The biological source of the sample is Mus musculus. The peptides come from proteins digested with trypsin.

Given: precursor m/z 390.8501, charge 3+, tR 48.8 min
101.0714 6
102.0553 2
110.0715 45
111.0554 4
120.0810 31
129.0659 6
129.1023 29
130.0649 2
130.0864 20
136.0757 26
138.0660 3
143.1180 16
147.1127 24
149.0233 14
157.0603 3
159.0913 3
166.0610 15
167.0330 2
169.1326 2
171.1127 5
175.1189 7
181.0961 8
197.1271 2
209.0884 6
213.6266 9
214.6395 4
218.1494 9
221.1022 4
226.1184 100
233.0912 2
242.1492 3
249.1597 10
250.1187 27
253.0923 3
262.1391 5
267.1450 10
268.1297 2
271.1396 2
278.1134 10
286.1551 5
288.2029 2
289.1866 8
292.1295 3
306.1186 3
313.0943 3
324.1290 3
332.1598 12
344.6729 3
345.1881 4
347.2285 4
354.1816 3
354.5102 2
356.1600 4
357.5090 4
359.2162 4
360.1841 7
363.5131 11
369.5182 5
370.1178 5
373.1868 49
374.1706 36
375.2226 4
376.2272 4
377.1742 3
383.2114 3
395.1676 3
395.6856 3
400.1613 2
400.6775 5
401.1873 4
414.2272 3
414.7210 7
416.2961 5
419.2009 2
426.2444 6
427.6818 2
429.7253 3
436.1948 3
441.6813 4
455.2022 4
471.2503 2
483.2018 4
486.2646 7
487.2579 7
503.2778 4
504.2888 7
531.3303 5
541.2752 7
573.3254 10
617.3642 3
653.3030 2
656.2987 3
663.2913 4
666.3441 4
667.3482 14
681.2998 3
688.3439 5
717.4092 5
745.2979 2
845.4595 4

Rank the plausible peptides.
[Formyl]-HM[Oxidation]GLFDHAAK
Confidence in the match: fairly confident

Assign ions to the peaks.
y1 +K (147.1127) | y2 +A (218.1494) | y3 +A (289.1866) | y4 +H (426.2444) | y4^2+ (213.6266) | y5 +D (541.2752) | y5^2+ (271.1396) | y6 +F (688.3439) | y6^2+ (344.6729) | y8^2+ +GL (429.7253) | b1 +[Formyl]-H (166.0610) | b2 +M[Oxidation] (313.0943) | b3 +G (370.1178) | b4 +L (483.2018) | b6 +FD (745.2979) | b7^2+ +H (441.6813) | y1-H2O (129.1023) | y1-NH3 (130.0864) | b3-CH4SO (306.1186) | b4-CH4SO (419.2009) | b6-CH4SO (681.2998) | a1 (138.0660) | p-CH4SO^3+ (369.5182) | int(DHA) (324.1290) | int(DHAA) (395.1676) | int(FDH) (400.1613) | imm H (110.0715) | imm F (120.0810)

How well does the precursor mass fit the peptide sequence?
Expected m/z 390.8502; deviation -0.3 ppm.

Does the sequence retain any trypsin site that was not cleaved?
Missed sites: 0.

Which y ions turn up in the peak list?
y1, y2, y3, y4, y5, y6 and y8.

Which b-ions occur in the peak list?
b1, b2, b3, b4, b6 and b7.